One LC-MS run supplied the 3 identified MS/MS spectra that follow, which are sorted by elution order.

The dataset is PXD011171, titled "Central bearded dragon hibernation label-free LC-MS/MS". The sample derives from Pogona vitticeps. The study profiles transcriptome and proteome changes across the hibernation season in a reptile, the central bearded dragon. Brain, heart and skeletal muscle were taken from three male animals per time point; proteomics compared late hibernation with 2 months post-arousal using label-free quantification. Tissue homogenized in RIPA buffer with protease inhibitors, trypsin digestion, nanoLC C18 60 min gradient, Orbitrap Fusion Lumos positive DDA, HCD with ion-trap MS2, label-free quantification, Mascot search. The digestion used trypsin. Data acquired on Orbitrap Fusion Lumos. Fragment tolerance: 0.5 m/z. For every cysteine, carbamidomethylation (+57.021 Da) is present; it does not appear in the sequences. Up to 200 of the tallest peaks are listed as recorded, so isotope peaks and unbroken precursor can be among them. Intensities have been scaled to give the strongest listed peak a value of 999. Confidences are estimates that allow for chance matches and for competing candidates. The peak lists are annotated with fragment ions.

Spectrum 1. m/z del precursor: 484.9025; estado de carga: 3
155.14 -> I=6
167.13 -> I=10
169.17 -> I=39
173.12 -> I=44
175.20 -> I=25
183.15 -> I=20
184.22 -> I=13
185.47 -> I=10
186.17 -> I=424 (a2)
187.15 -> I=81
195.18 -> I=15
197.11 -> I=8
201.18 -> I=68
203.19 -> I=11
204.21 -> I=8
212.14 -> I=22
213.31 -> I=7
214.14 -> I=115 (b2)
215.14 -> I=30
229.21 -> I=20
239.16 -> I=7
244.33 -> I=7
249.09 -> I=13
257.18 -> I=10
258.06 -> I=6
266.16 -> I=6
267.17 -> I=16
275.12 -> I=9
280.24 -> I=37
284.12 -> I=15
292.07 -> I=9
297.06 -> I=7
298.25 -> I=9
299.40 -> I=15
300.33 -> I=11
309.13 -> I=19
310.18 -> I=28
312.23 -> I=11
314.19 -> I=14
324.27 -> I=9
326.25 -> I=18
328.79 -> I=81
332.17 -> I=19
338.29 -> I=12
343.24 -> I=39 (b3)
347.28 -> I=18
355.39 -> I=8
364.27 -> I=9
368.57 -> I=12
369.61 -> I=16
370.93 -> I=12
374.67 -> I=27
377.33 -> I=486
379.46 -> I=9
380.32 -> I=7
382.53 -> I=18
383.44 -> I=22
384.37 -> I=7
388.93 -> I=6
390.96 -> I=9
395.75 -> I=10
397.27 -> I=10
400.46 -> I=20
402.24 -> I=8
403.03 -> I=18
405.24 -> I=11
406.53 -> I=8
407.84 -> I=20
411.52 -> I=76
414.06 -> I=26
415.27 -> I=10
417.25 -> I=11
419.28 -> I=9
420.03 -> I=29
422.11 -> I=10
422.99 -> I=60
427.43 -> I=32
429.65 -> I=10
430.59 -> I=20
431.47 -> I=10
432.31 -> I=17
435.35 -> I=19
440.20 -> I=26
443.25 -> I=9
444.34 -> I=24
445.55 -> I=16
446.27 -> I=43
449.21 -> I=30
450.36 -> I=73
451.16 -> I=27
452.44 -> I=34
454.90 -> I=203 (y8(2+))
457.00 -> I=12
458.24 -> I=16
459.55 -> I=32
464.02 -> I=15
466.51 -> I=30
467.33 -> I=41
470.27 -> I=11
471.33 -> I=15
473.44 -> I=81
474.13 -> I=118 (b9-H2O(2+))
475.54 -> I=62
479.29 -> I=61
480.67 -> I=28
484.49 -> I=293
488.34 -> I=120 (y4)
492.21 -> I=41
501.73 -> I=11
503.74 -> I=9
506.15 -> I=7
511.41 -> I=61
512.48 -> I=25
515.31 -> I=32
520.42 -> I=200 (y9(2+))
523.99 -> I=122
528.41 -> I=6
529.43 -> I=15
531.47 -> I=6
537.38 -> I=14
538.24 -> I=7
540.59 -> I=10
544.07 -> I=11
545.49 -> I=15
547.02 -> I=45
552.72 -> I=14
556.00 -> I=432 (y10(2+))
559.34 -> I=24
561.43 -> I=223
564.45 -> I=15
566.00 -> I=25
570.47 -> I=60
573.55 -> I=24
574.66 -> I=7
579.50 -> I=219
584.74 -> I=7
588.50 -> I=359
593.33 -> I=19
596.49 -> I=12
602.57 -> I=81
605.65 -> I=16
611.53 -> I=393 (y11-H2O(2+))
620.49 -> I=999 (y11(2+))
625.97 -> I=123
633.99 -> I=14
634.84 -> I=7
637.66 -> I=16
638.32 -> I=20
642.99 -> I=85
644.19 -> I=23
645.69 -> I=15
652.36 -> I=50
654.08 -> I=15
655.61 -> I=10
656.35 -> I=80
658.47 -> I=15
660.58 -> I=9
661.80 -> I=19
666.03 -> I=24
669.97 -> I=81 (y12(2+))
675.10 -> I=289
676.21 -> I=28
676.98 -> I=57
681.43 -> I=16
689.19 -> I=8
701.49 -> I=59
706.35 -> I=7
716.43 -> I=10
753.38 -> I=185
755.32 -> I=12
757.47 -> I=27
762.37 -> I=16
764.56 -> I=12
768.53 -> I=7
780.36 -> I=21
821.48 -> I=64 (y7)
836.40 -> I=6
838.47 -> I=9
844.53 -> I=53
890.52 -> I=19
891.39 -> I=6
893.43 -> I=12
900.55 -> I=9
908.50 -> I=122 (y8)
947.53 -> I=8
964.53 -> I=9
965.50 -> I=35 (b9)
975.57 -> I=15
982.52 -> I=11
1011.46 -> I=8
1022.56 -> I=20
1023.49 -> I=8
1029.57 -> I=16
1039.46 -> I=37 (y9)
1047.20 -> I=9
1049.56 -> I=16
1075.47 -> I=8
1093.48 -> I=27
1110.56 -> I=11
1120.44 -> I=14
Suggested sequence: NVEAMSGM[Oxidation]EGRKK
Chance of being right: 98%
Molecular formula: C57H101N19O21S2; Precursor error: -0.3 ppm; Matched intensity: 36%; Backbone bonds with an ion: 7 of 12; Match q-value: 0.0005

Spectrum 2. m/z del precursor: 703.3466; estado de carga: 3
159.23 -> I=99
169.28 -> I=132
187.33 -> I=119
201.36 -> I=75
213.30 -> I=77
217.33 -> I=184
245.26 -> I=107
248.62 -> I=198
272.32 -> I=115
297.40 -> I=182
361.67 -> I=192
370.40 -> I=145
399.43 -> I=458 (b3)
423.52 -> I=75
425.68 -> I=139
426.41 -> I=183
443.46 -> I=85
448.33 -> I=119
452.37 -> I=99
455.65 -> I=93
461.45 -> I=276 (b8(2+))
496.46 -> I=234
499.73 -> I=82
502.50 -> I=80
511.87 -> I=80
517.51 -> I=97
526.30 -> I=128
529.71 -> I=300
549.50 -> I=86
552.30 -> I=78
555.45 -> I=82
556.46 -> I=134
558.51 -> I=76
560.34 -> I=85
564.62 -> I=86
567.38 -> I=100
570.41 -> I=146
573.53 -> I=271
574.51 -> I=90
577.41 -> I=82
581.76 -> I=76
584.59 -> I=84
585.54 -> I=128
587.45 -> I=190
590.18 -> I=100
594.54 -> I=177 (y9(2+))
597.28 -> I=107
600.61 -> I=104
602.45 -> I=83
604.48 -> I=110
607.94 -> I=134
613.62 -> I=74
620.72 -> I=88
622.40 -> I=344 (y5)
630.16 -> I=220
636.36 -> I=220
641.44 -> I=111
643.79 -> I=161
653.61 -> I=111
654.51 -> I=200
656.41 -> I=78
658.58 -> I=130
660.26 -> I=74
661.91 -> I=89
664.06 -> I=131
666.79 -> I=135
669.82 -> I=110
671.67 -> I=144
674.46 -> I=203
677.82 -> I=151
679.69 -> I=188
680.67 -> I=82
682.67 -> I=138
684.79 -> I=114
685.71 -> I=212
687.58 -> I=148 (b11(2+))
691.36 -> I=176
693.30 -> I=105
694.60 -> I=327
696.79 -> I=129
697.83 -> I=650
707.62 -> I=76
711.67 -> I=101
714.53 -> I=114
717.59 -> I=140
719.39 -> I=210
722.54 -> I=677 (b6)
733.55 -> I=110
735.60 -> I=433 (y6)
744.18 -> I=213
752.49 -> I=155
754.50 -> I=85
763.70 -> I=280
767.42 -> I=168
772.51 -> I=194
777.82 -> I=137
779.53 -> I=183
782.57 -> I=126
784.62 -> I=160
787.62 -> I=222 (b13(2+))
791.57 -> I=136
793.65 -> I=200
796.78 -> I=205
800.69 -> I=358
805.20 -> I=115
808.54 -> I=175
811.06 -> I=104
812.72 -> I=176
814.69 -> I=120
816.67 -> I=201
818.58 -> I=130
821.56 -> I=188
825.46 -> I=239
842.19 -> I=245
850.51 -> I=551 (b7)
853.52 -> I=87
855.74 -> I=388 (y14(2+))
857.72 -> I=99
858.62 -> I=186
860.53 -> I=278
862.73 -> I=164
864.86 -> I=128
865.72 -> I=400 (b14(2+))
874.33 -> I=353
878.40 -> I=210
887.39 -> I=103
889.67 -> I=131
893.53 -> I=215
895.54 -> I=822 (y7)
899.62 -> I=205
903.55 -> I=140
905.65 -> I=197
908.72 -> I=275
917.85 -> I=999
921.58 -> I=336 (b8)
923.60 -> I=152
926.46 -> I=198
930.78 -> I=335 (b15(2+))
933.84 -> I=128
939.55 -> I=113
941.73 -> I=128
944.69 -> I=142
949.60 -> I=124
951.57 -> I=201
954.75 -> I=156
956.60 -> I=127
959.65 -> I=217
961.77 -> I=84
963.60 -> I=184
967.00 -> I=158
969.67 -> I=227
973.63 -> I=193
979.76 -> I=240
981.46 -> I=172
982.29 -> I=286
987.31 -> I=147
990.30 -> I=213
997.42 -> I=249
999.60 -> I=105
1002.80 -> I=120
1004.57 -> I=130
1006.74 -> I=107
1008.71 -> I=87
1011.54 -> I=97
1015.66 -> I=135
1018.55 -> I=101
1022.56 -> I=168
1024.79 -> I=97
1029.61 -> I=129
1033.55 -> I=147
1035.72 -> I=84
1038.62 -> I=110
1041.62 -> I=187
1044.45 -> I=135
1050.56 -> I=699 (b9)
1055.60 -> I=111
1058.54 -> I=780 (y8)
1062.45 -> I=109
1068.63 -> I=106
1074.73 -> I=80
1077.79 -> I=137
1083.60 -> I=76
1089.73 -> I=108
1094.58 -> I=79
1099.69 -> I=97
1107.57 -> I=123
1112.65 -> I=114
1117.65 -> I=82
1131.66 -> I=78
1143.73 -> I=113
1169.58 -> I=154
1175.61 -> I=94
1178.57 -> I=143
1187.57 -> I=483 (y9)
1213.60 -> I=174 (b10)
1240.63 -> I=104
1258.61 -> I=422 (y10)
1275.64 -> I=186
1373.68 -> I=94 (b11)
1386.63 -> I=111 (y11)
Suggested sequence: RELPPEQAEYCISRMTK
Chance of being right: 99%
Molecular formula: C89H146N26O29S2; Precursor error: -0.5 ppm; Matched intensity: 24%; Backbone bonds with an ion: 11 of 16; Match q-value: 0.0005

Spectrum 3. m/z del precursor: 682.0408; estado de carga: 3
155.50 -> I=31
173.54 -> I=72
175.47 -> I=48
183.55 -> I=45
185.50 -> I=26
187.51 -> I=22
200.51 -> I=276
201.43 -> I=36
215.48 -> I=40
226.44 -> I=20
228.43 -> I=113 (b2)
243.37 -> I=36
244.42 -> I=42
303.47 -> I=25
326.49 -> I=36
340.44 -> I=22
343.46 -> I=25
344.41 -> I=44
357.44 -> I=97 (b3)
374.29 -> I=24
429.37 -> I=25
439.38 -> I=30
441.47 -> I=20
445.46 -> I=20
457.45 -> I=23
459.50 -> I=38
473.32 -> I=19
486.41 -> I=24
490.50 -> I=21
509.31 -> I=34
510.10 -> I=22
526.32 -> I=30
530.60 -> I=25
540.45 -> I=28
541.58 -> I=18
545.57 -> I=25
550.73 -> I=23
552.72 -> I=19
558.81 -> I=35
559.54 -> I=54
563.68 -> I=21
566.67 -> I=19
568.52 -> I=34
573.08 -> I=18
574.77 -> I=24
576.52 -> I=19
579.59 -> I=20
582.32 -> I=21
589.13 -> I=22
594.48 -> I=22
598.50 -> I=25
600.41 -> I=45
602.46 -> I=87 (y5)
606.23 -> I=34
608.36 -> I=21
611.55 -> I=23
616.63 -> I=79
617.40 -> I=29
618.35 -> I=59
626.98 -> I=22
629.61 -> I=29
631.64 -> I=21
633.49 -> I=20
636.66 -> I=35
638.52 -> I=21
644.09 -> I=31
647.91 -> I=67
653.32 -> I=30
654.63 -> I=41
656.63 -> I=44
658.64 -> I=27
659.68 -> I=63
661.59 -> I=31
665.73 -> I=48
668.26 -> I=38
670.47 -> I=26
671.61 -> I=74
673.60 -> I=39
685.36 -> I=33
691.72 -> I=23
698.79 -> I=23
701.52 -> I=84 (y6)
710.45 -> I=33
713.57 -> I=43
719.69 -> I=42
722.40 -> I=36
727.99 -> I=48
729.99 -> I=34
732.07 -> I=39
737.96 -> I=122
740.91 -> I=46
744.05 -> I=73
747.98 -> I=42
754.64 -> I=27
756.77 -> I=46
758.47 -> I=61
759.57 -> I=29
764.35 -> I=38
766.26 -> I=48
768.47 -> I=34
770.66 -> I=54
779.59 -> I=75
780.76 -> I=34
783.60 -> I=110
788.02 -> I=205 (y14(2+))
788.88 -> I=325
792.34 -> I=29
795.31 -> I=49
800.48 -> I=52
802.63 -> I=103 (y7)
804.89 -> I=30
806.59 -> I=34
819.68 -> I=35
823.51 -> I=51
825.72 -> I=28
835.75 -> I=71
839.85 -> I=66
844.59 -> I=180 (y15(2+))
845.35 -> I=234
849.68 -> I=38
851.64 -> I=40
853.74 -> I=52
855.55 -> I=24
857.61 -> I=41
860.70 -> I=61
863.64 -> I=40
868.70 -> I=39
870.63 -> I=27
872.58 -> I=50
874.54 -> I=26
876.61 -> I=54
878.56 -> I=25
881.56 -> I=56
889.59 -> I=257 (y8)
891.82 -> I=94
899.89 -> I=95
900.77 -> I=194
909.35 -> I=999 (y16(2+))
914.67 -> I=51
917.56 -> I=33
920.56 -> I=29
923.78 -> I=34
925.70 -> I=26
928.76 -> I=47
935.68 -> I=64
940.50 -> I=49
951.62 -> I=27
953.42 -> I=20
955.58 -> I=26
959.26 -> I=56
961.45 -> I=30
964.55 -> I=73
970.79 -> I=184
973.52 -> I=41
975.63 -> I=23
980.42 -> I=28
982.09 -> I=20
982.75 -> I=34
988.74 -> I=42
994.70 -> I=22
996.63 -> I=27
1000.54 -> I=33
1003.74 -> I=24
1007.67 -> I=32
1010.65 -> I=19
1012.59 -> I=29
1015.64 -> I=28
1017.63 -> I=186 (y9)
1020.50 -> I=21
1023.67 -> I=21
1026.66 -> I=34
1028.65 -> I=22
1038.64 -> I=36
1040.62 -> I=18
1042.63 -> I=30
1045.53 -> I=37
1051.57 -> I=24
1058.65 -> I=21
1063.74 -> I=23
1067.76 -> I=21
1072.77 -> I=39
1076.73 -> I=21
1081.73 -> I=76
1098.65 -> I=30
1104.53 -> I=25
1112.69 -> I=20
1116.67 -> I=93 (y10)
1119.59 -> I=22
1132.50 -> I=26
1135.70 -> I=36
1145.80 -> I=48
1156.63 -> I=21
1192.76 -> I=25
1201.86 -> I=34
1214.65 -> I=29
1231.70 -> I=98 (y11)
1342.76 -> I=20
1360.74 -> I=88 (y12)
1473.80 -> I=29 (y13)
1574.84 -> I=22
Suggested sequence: NIEITLEDVKSTVGNQKR
Chance of being right: 99%
Molecular formula: C86H150N26O31; Precursor error: +2.2 ppm; Matched intensity: 25%; Backbone bonds with an ion: 12 of 17; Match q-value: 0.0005